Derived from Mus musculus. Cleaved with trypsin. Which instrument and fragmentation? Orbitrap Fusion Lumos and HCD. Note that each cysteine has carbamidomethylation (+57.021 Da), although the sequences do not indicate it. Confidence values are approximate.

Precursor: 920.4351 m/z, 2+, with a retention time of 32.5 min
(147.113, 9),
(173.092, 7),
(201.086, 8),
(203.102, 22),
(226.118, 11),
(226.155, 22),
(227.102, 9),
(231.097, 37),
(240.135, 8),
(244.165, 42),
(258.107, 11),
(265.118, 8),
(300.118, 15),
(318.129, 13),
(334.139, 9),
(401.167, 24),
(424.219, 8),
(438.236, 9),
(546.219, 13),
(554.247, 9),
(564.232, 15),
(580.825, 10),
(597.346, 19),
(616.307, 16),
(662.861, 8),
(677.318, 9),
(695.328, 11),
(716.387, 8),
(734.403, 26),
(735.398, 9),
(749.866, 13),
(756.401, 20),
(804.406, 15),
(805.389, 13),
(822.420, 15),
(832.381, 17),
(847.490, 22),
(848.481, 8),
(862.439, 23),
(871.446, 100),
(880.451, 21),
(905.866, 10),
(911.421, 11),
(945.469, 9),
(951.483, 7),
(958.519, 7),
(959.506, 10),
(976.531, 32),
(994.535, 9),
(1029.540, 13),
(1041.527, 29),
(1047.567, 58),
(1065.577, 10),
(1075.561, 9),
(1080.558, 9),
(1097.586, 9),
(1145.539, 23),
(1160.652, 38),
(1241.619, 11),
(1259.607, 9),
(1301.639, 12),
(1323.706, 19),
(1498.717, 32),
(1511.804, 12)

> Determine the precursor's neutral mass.
The value is 1838.856 Da, the product of (m/z − 1.00728) and 2.

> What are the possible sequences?
TESTYLAEIHRQS[Phospho]PK 0.99

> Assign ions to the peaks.
147.113: y1 | 244.165: y2 | 832.381: y6 | 945.469: y7 | 805.389: y13^2+ | 231.097: b2 | 318.129: b3 | 695.328: b6 | 1145.539: b10 | 1301.639: b11 | 226.155: y2-18 | 597.346: y5-98 | 734.403: y6-98 | 847.490: y7-98 | 976.531: y8-98 | 1047.567: y9-98 | 1160.652: y10-98 | 580.825: y10-98^2+ | 1323.706: y11-98 | 1511.804: y13-98 | 756.401: y13-98^2+ | 300.118: b3-18 | 401.167: b4-18 | 564.232: b5-18 | 677.318: b6-18 | 1498.717: b13-98 | 749.866: b13-98^2+ | 203.102: a2 | 871.446: precursor-98^2+ | 911.421: precursor-18^2+ | 173.092: internal AE-28 | 201.086: internal AE | 265.118: internal TY